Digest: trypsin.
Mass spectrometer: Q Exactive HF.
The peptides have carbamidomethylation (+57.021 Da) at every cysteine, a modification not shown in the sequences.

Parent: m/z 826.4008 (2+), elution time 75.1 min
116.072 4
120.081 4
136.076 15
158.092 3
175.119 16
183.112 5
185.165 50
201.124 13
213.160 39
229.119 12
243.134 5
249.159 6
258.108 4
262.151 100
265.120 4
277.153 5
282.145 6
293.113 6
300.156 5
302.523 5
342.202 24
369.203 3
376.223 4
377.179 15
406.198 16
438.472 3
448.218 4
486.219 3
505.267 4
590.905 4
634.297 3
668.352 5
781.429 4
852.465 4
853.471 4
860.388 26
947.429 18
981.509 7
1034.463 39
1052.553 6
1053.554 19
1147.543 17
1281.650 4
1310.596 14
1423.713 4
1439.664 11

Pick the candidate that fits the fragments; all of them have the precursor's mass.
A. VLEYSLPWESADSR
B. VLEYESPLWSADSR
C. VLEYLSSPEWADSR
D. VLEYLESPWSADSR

C.

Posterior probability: 0.99
Fragment ions: 175.119: y1, 262.151: y2, 377.179: y3, 448.218: y4, 634.297: y5, 860.388: y7, 947.429: y8, 1034.463: y9, 1147.543: y10, 1310.596: y11, 1439.664: y12, 213.160: b2, 342.202: b3, 505.267: b4, 158.092: y1-17, 185.165: a2, 183.112: internal LS-18, 201.124: internal LS, 243.134: internal LE, 249.159: internal YL-28, 265.120: internal EY-28, 277.153: internal YL, 293.113: internal EY, 406.198: internal LEY, 136.076: immonium Y
Probably mixed in: EVAADIAEAIVAEGHR (2+), giving 229.119: b2, 300.156: b3, 369.203: y3, 486.219: b5, 668.352: y6, 781.429: y7, 981.509: y9, 1052.553: y10